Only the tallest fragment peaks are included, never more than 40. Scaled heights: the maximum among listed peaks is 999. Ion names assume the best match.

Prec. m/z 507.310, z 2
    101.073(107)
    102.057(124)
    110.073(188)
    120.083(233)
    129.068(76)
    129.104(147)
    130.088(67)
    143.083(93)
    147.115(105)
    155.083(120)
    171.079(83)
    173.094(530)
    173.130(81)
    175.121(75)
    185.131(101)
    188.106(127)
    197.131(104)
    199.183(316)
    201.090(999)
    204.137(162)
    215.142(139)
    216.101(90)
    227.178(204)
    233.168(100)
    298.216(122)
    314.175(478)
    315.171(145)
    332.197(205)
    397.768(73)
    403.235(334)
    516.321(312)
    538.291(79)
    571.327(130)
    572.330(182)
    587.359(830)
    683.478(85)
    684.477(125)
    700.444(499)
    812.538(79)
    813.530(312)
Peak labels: {"y1 +K": 147.115, "y2 +G": 204.137, "y3 +Q": 332.197, "y4 +A": 403.235, "y5 +L": 516.321, "y6 +A": 587.359, "y7 +L": 700.444, "y8 +L": 813.530, "b2 +AE": 201.090, "b3 +L": 314.175, "y1-H2O": 129.104, "y1-NH3": 130.088, "y3-NH3": 315.171, "a2": 173.094, "LA internal": 185.131, "LL-CO internal": 199.183, "LL internal": 227.178, "LLA internal": 298.216, "Q immonium": 101.073, "E immonium": 102.057}
Ranking:
1) AELLALAQGK, firm, 99%
Molecular formula: C45H80N12O14 | Monoisotopic mass: 1012.5917 Da | Bonds covered: 8 of 9 | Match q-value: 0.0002 | Species: Leuconostoc gelidum | Stretches of unproven order: A1-E2

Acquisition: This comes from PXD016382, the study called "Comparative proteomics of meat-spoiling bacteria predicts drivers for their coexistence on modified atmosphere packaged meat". Recorded for this sample: material: bacterial cells; medium: meat simulation medium; time: exponential growth phase. Digestion enzyme: trypsin. Fragment spectra were generated by HCD and measured on Q Exactive HF-X.